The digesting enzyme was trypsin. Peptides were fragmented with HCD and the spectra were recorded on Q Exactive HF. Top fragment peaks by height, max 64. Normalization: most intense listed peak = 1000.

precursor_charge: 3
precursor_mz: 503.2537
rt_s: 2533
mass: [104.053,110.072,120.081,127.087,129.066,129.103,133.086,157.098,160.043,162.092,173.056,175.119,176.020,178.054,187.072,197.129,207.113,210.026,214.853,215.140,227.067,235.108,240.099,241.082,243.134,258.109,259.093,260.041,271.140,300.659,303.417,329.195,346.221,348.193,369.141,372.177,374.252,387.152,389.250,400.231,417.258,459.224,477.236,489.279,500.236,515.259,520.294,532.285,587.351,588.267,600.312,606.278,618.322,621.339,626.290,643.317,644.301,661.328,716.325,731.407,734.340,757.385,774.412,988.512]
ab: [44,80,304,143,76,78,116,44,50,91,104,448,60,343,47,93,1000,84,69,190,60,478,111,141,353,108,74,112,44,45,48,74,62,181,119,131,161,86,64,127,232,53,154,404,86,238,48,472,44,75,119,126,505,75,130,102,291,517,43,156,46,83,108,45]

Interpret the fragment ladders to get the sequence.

Precursor m/z 503.2537, charge 3+, neutral mass 1506.739 Da.

From a start of water plus a proton (19.018), the y ions read from the C-terminal end:
y1 175.119: +156.101 = R
y2 346.221: +171.102 = K(+43.01)
y3 417.258: +71.037 = A
y4 532.285: +115.027 = D
y5 661.328: +129.043 = E
y6 774.412: +113.084 = L/I
Gap between the last y ion and the whole peptide (MH+): 733.33 = a gap of unknown composition

b ions in order from the N-terminus, measured from a proton (1.007):
b2 235.108: +234.101 = possibly A + Y, or F + S, or H + P
b3 348.193: +113.085 = L/I
b4 477.236: +129.043 = E
b5 606.278: +129.042 = E
b6 734.340: +128.062 = Q

Sequence with mass gaps: <gap 234.101>LEEQLEDAK(carb)R. Any L could be I.

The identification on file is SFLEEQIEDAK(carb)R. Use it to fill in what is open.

SF weighs 234.100, for the gap of 234.101.
Whole peptide: calculated 1506.731 Da, measured 1506.739.

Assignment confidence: strong, 90%
Identified fragments: 175.12: y1, 346.22: y2, 417.26: y3, 532.29: y4, 661.33: y5, 774.41: y6, 235.11: b2, 348.19: b3, 477.24: b4, 606.28: b5, 734.34: b6, 329.20: y2-NH3, 400.23: y3-NH3, 515.26: y4-NH3, 643.32: y5-H2O, 644.30: y5-NH3, 757.39: y6-NH3, 459.22: b4-H2O, 588.27: b5-H2O, 716.33: b6-H2O, 207.11: a2, 187.07: DA internal, 215.14: LE-CO internal, 240.10: EQ-H2O internal, 241.08: EE-H2O internal, 243.13: LE internal, 258.11: EQ internal, 259.09: EE internal, 369.14: EEQ-H2O internal, 372.18: LEE internal, 387.15: EEQ internal, 500.24: LEEQ internal, 120.08: immonium F